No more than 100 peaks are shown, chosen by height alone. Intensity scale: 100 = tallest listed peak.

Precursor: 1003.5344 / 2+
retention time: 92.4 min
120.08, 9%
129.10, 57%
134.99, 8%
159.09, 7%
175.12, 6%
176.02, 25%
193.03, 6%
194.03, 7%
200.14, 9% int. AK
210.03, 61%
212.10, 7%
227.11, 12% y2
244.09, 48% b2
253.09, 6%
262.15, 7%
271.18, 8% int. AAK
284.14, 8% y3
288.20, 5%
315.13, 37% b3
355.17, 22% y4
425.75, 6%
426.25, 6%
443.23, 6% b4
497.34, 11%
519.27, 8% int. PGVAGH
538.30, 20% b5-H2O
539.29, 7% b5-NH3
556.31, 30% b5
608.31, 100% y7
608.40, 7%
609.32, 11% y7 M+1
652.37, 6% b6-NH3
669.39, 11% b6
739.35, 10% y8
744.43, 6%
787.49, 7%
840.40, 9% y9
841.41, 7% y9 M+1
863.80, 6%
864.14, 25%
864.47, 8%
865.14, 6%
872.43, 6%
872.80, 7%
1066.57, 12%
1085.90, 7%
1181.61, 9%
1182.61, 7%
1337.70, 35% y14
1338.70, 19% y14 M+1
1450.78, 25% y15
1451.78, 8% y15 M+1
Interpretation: (carb)-EAAKLIGIDIVTMPGVAGHA
Probability correct: 0.90
Other possibilities: none in contention
PTMs: carbamylation on the N-terminus; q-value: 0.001; Observed mass: 2005.054 Da; Stretches of unproven order: E1-A2, G7-V11, P14-V16, H19-A20

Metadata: Digested with trypsin. Source instrument: Q Exactive Plus.